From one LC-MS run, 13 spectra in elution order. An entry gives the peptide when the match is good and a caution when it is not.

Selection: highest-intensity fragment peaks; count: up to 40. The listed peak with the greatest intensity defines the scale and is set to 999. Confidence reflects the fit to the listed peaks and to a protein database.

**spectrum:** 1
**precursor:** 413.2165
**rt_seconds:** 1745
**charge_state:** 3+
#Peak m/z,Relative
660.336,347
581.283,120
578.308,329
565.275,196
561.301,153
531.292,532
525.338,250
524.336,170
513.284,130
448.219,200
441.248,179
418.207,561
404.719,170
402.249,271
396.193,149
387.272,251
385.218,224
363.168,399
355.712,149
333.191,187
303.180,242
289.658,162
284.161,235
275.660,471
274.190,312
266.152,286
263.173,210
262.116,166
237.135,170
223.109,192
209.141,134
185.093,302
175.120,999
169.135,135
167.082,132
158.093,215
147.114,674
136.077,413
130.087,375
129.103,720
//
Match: (ac)-LREHEEQVR, probability 0.75
Measured neutral mass: 1236.628 Da
Fragment ions: 175.120 [y1], 274.190 [y2], 402.249 [y3], 531.292 [y4], 266.152 [y4(2+)], 660.336 [y5], 441.248 [b3], 578.308 [b4], 289.658 [b4(2+)], 158.093 [y1-NH3], 385.218 [y3-NH3], 513.284 [y4-H2O]

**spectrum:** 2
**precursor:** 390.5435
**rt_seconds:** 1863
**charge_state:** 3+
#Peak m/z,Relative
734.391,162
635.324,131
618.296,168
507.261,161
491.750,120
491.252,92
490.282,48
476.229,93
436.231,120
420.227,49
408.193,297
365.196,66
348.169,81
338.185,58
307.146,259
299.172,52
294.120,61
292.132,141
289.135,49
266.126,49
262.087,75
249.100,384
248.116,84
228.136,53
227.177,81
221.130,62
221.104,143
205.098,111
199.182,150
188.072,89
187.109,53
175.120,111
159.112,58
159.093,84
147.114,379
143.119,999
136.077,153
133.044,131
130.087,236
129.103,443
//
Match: (cam)-IQHVQVTC(cam)K, probability 0.65 or IQH(cam)VQVTC(cam)K, probability 0.05
Measured neutral mass: 1168.609 Da
Fragment ions under the best match: 147.114 [y1], 307.146 [y2], 408.193 [y3], 507.261 [y4], 635.324 [y5], 734.391 [y6], 299.172 [b2], 436.231 [b3], 129.103 [y1-H2O], 130.087 [y1-NH3], 289.135 [y2-H2O], 618.296 [y5-NH3], 491.252 [y8-H2O(2+)], 491.750 [y8-NH3(2+)], 143.119 [a1], 228.136 [internal VQ], 262.087 [internal TC(cam)], 266.126 [internal QH], 365.196 [internal QHV], 133.044 [immonium C(cam)]

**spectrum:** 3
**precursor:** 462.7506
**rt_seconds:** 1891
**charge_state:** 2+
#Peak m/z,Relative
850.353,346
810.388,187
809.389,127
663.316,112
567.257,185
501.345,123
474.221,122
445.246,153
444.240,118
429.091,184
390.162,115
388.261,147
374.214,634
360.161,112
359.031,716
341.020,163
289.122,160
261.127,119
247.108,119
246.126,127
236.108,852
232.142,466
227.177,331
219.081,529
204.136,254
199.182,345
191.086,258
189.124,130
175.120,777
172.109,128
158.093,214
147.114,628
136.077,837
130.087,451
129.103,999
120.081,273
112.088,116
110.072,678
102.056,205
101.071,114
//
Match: NN(deam)GHIALGK, probability 0.90 or N(deam)NGHIALGK, probability 0.05
Intensity explained: 26% | From protein: glutathione transferase (GST sigma, Q5CCJ4) | Position in protein: 140-148 | Measured neutral mass: 923.487 Da | Residues whose order the peaks leave open: N1-H4, A6-L7
Fragment ions under the best match: 147.114 [y1], 204.136 [y2], 388.261 [y4], 501.345 [y5], 129.103 [y1-H2O], 130.087 [y1-NH3], 110.072 [immonium H]

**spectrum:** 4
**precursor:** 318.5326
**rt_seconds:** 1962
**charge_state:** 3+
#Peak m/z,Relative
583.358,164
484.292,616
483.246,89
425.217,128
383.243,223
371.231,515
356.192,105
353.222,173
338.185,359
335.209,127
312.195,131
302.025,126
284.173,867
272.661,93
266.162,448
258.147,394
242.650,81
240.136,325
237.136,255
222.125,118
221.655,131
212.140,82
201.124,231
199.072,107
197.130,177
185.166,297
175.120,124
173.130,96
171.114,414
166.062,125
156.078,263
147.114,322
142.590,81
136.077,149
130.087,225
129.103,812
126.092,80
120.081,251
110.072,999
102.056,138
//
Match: (ac)-SKLVTVHK, probability 0.85
Intensity explained: 70% | Measured neutral mass: 952.576 Da | Residues whose order the peaks leave open: S1-K2
Fragment ions: 147.114 [y1], 284.173 [y2], 142.590 [y2(2+)], 383.243 [y3], 484.292 [y4], 242.650 [y4(2+)], 583.358 [y5], 258.147 [b2], 371.231 [b3], 129.103 [y1-H2O], 130.087 [y1-NH3], 266.162 [y2-H2O], 240.136 [b2-H2O], 353.222 [b3-H2O], 102.056 [a1], 173.130 [internal VT-CO], 201.124 [internal VT], 237.136 [internal VH], 338.185 [internal TVH], 110.072 [immonium H]

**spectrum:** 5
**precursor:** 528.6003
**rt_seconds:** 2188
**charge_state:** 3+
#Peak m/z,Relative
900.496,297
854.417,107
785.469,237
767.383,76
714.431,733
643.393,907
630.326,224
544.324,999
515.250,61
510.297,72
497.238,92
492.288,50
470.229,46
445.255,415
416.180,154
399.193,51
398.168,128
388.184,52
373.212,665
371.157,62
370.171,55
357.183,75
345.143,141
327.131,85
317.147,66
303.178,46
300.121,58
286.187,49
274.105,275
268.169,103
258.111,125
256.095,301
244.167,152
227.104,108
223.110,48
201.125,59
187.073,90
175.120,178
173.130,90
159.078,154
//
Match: LSSNTNLSHPDATAR, probability 0.85
Intensity explained: 10% | Measured neutral mass: 1582.779 Da | Residues whose order the peaks leave open: L1-S2, S3-L7, P10-A14
Fragment ions: 175.120 [y1], 630.326 [y6], 767.383 [y7], 854.417 [y8], 201.125 [b2], 173.130 [a2]

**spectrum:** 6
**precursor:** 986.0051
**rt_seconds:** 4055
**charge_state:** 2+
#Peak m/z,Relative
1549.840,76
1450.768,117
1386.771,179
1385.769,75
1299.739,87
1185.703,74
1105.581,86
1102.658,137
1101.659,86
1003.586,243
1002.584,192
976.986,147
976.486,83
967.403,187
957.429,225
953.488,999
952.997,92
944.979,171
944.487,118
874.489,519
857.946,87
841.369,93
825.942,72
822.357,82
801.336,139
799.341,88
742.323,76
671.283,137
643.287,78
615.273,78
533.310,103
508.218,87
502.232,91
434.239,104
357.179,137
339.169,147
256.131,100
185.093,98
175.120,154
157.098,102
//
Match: SPATYSNM(ox)VKPMIVASTR via the M+2 peak, probability 0.85 or SPATYSN(deam)M(ox)VKPMIVASTR via the M+1 peak, probability 0.15
Intensity explained: 45% | Measured neutral mass: 1969.996 Da (M+2 peak) | Residues whose order the peaks leave open: S1-P2, Y5-M8, P11-I13, A15-T17
Fragment ions under the best match: 175.120 [y1], 434.239 [y4], 533.310 [y5], 874.489 [y8], 1002.584 [y9], 1101.659 [y10], 185.093 [b2], 256.131 [b3], 357.179 [b4], 1385.769 [y13-CH4SO], 339.169 [b4-H2O], 502.232 [b5-H2O], 157.098 [a2], 976.486 [p-NH3(2+)], 976.986 [p-NH3(2+) isotope], 1003.586 [y9 isotope], 1102.658 [y10 isotope], 1386.771 [y13-CH4SO isotope]

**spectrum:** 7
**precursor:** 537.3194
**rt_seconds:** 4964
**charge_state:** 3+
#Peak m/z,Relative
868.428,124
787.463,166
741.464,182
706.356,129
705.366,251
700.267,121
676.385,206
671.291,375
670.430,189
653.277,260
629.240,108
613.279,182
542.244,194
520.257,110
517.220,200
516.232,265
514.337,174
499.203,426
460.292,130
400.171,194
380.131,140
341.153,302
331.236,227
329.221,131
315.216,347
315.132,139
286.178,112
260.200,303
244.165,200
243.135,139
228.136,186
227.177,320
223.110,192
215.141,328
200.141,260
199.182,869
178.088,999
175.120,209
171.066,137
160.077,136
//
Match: IENLGVEIAGVAAKPK via the M+1 peak, probability 0.80
Measured neutral mass: 1608.936 Da (M+1 peak)
Fragment ions: 244.165 [y2], 514.337 [y5], 670.430 [y7], 741.464 [y8], 243.135 [b2], 215.141 [a2]

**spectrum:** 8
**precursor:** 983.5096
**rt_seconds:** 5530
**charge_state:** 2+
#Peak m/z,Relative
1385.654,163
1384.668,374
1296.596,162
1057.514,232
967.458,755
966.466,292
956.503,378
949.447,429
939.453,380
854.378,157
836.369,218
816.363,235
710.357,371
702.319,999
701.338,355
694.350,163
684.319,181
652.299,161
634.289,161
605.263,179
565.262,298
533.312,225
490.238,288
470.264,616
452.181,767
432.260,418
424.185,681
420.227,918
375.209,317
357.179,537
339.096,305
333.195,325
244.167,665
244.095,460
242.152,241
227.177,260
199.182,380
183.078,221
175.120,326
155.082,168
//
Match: ILQDIAQQLQNPNN(deam)MPK, probability 0.80
Measured neutral mass: 1965.005 Da
Fragment ions: 244.167 [y2], 375.209 [y3], 490.238 [y4], 701.338 [y6], 227.177 [b2], 470.264 [b4], 199.182 [a2]

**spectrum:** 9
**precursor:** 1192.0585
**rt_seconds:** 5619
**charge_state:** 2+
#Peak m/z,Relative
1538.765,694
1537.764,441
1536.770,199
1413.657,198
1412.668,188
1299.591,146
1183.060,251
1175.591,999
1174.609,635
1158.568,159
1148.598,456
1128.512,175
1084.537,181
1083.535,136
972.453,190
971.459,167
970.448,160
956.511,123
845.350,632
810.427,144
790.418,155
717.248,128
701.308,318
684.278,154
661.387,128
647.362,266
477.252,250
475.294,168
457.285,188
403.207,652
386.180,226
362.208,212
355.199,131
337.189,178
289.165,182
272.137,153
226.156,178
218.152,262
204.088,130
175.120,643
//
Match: KPESQC(cam)DPNEILC(cam)YGLC(cam)VAK via the M+2 peak, probability 0.65 or KPESQC(cam)DPN(deam)EILC(cam)YGLC(cam)VAK via the M+1 peak, probability 0.20
From protein: EGF-like domain-containing protein (692651, A0A8R2R6E2) | Measured neutral mass: 2382.102 Da (M+2 peak)
Fragment ions under the best match: 218.152 [y2], 477.252 [y4], 647.362 [y6], 810.427 [y7], 970.448 [y8], 1083.535 [y9], 1536.770 [y13], 226.156 [b2], 355.199 [b3], 845.350 [b7], 337.189 [b3-H2O], 971.459 [y8 isotope], 1084.537 [y9 isotope], 1537.764 [y13 isotope], 1538.765 [y13 2nd isotope]

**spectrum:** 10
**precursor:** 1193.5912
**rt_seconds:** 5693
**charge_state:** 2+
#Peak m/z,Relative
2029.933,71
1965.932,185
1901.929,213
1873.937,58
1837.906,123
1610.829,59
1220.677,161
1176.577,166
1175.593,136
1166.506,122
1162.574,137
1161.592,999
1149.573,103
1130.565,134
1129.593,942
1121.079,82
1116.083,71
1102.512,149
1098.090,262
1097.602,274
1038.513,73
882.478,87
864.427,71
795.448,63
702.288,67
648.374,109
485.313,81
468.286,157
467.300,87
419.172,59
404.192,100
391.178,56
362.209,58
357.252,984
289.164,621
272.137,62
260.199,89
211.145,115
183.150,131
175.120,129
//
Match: M(diox)RDMPIATM(ox)APGALSFYQPLK, probability 0.25 or MRDM(diox)PIATM(ox)APGALSFYQPLK, probability 0.10
Measured neutral mass: 2385.168 Da
Fragment ions under the best match: 260.199 [y2], 357.252 [y3], 485.313 [y4], 648.374 [y5], 795.448 [y6], 882.478 [y7], 1220.677 [y11], 1610.829 [y15], 1166.506 [b10], 2029.933 [b18], 467.300 [y4-H2O], 468.286 [y4-NH3], 1102.512 [b10-CH4SO], 1965.932 [b18-CH4SO], 1161.592 [p-CH4SO(2+)]

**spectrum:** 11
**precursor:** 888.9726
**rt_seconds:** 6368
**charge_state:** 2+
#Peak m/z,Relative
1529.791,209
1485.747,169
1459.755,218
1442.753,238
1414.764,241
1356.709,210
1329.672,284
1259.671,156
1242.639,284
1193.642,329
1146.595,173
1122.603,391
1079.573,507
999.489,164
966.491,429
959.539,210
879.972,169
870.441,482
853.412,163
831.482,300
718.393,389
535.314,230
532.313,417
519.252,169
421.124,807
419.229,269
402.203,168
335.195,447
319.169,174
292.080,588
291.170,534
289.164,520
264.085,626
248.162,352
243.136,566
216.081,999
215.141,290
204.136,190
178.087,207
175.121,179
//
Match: AGAMRPAQ(-nh3)SILYSLSTK, probability 0.60
Measured neutral mass: 1775.931 Da
Fragment ions: 248.162 [y2], 335.195 [y3], 535.314 [y5], 1122.603 [y10], 1193.642 [y11], 853.412 [b9], 966.491 [b10], 1079.573 [b11], 1242.639 [b12], 1329.672 [b13], 1442.753 [b14], 1529.791 [b15], 1414.764 [a14], 879.972 [p-H2O(2+)]

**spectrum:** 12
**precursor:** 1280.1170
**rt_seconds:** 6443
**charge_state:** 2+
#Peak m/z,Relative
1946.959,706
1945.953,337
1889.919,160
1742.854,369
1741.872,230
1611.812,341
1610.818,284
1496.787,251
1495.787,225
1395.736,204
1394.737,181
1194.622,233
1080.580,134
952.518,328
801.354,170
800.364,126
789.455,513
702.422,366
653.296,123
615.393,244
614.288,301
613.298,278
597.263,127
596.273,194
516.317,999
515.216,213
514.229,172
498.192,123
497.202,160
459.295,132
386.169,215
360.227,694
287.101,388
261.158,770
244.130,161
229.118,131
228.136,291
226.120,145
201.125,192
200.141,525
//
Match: N(deam)IDGNVGFMDTLSNQYSSVGVVNK, probability 0.35 or NIDGNVGFMDTLSNQYSSVGVVNK via the M+1 peak, probability 0.30 or NIDGN(deam)VGFMDTLSNQYSSVGVVNK, probability 0.25
Measured neutral mass: 2558.219 Da
Fragment ions under the best match: 261.158 [y2], 360.227 [y3], 459.295 [y4], 516.317 [y5], 615.393 [y6], 702.422 [y7], 789.455 [y8], 952.518 [y9], 1080.580 [y10], 1194.622 [y11], 1394.737 [y13], 1495.787 [y14], 1610.818 [y15], 1741.872 [y16], 1945.953 [y18], 229.118 [b2], 515.216 [b5], 614.288 [b6], 244.130 [y2-NH3], 497.202 [b5-H2O], 498.192 [b5-NH3], 596.273 [b6-H2O], 597.263 [b6-NH3], 653.296 [b7-H2O], 800.364 [b8-H2O], 801.354 [b8-NH3], 201.125 [a2], 287.101 [internal DGN], 386.169 [internal DGNV], 1395.736 [y13 isotope], 1496.787 [y14 isotope], 1611.812 [y15 isotope], 1946.959 [y18 isotope]

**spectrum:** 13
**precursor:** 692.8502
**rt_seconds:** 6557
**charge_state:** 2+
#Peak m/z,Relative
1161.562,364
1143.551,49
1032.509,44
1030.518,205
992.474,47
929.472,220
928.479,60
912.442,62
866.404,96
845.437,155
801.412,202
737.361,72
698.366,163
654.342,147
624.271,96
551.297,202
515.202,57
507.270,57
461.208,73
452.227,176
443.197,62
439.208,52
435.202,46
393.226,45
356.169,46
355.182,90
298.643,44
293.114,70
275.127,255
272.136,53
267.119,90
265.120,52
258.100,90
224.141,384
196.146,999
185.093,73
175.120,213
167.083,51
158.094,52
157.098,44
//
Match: none found
Measured neutral mass: 1383.686 Da

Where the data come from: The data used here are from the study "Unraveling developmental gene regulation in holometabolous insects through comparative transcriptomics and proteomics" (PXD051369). Derived from Bombyx mori. Developmental time course of the silkworm Bombyx mori covering egg, larval, pupal and adult stages, profiled by paired proteomics and 3' RNA-seq from the same whole-animal samples. Five pooled replicates per timepoint were measured by label-free single-shot proteomics to characterise stage-specific protein dynamics and compare them with transcripts and with Drosophila melanogaster. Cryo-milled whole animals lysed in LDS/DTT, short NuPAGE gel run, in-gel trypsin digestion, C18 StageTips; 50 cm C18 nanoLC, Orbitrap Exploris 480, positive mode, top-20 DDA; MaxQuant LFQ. Sample conditions: material: whole animal; time: egg, freshly laid (white); stage: egg. Protease used: trypsin. Measured on Orbitrap Exploris 480 (HCD).